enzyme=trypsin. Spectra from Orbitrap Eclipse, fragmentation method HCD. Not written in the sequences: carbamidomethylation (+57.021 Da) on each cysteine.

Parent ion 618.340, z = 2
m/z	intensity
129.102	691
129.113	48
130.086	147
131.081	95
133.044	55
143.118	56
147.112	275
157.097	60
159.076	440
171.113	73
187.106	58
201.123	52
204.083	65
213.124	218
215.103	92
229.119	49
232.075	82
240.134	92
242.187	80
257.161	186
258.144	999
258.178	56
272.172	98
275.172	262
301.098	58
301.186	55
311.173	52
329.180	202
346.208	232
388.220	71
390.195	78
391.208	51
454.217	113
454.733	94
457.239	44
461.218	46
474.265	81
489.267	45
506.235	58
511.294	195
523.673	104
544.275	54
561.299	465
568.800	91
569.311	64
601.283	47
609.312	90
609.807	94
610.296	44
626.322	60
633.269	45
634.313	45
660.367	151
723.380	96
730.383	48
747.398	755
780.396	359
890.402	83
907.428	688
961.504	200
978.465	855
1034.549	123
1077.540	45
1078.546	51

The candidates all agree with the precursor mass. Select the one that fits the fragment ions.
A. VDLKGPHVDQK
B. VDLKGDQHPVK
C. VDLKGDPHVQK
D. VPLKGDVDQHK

The answer is A.

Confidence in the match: very high
Explained peaks: 129.102 is y1-18, 130.086 is y1-17, 147.112 is y1, 187.106 is a2, 215.103 is b2, 257.161 is y2-18, 258.144 is y2-17, 275.172 is y2, 390.195 is y3, 391.208 is internal-GPHV, 489.267 is y4, 511.294 is y9^2, 568.800 is y10^2, 626.322 is y5, 723.380 is y6, 730.383 is b7-17, 780.396 is y7, 961.504 is b9